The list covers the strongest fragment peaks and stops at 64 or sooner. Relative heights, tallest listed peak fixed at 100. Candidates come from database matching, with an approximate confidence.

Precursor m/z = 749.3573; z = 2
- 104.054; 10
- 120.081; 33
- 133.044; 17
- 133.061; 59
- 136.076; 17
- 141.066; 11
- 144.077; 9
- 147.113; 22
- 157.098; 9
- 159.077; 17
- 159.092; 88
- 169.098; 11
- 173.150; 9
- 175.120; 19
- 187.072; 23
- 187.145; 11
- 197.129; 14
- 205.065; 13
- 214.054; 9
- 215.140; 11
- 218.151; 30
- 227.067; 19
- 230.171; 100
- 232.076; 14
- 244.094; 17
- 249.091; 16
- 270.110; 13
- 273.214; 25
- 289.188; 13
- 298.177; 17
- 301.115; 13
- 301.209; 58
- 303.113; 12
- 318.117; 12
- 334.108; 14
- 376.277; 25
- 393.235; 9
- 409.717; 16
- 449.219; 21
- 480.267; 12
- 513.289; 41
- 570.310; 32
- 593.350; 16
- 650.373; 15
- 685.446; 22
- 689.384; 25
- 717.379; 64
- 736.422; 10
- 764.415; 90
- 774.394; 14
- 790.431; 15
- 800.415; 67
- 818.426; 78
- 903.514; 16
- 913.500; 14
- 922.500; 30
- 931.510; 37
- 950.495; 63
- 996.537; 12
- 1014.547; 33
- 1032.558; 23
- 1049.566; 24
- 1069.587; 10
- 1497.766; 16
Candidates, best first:
1. [+229.1629]-APDGFTLTM[+15.9949]GEN, 99%
Error: -1.3 ppm; Intensity explained: 48%; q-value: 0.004; Observed mass: 1496.700 Da; Termini: one end was not made by the enzyme
Marked peaks:
* 104.054 = imm(M)
* 120.081 = imm(F)
* 133.061 = y(1)+
* 230.171 = whole tag
* 244.094 = y(2)-H2O+
* 270.110 = internal PDG
* 273.214 = a(1)+
* 301.115 = y(3)-H2O+
* 301.209 = b(1)+
* 334.108 = internal M[+15.9949]GE
* 513.289 = b(3)+
* 570.310 = b(4)+
* 689.384 = a(5)+
* 717.379 = b(5)+
* 790.431 = a(6)+
* 800.415 = b(6)-H2O+
* 818.426 = b(6)+
* 903.514 = a(7)+
* 913.500 = b(7)-H2O+
* 931.510 = b(7)+
* 1014.547 = b(8)-H2O+
* 1032.558 = b(8)+

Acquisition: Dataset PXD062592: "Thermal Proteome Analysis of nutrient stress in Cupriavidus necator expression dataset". Source organism: Cupriavidus necator H16. Proteins were subjected to digestion with trypsin. Recorded on Q Exactive. Multiply charged fragments may be listed at their singly charged m/z, since the data were charge-deconvoluted.